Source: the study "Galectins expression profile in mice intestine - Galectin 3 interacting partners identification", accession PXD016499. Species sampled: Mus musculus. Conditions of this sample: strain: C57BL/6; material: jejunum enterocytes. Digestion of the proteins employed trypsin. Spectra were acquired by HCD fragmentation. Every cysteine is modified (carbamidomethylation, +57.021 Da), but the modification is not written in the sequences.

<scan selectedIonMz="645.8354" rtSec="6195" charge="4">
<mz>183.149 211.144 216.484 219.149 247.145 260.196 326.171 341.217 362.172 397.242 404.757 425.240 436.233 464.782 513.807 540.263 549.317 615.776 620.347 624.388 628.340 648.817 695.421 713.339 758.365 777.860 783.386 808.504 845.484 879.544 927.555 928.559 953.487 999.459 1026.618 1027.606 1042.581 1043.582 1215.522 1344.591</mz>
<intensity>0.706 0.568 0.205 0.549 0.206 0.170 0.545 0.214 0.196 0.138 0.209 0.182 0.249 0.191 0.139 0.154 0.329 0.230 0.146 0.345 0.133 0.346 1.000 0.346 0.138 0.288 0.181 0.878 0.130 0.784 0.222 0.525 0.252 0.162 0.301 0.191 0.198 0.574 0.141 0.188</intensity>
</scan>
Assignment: [Delta:H(2)C(2)]-LADVDKDGLLDDEEFALANHLIK [85%]
Mods: an acetaldehyde adduct on the N-terminus
Bond coverage: 14 of 22
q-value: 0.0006
From protein: EH domain-containing protein 1 (Ehd1, Q9WVK4)
Species: Mus musculus
Precursor neutral mass: 2579.312 Da
Peak identities: 183.149 [a2] | 211.144 [b2] | 260.196 [y2] | 326.171 [b3] | 397.242 [a4] | 404.757 [y7++] | 425.240 [b4] | 436.233 [int LANH] | 513.807 [y9++] | 540.263 [b5] | 624.388 [y5] | 648.817 [b12++] | 695.421 [y6] | 713.339 [b13++] | 777.860 [b14++] | 783.386 [b7] | 808.504 [y7] | 879.544 [y8] | 953.487 [b9] | 1026.618 [y9]